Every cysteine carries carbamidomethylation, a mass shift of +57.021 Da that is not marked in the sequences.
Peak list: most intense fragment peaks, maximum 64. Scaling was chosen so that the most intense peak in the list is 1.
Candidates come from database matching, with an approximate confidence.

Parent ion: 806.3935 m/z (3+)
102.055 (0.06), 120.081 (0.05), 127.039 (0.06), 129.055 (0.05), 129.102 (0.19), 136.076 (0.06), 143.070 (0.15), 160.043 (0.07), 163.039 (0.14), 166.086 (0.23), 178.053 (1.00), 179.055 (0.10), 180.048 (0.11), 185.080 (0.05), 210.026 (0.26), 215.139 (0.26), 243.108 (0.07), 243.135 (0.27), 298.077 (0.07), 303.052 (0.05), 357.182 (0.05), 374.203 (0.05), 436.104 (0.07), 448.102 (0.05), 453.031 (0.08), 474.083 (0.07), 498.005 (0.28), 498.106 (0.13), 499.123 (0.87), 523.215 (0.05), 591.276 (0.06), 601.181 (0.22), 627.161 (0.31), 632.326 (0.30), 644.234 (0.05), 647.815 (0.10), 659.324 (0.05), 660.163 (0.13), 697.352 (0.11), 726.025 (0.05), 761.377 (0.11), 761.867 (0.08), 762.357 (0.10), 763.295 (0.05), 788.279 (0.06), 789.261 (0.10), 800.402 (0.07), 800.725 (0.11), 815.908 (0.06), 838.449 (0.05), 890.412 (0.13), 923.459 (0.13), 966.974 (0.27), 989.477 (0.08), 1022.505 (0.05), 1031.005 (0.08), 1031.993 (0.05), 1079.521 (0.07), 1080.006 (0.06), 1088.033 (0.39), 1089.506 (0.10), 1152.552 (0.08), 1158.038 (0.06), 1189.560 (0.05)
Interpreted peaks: 102.055 imm E, 215.139 a2+, 243.135 b2+, 357.182 b3+, 632.326 y6+, 659.324 y12++, 761.377 y7+, 800.402 precursor-H2O+++, 800.725 precursor-NH3+++, 815.908 y15++, 890.412 y8+, 923.459 y17++, 966.974 y18++, 989.477 y9+, 1022.505 y19-NH3++, 1031.005 y19++, 1079.521 y20-NH3++, 1088.033 y20++, 1152.552 y21++, 1189.560 y11+
Top candidate: LENQSSQAELKEAVEEPSSKDV
Confidence: 99%
Molecular formula: C100H165N27O42 | Error: -0.8 ppm | Explained intensity: 30% | Bonds covered: 12 of 21 | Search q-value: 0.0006 | From protein: Chromogranin-A (CHGA, P10645) | Protein positions: 108-129 | Species: Homo sapiens | Measured neutral mass: 2416.159 Da | Stretches of unproven order: S6-Q7, A8-L10, E12-A13, P17-V22

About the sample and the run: Organism: Homo sapiens. Conditions of this sample: genotype: CPE knockout. The peptides went into the measurement without being digested by a protease. The experiment used Orbitrap Exploris 480 as its mass spectrometer.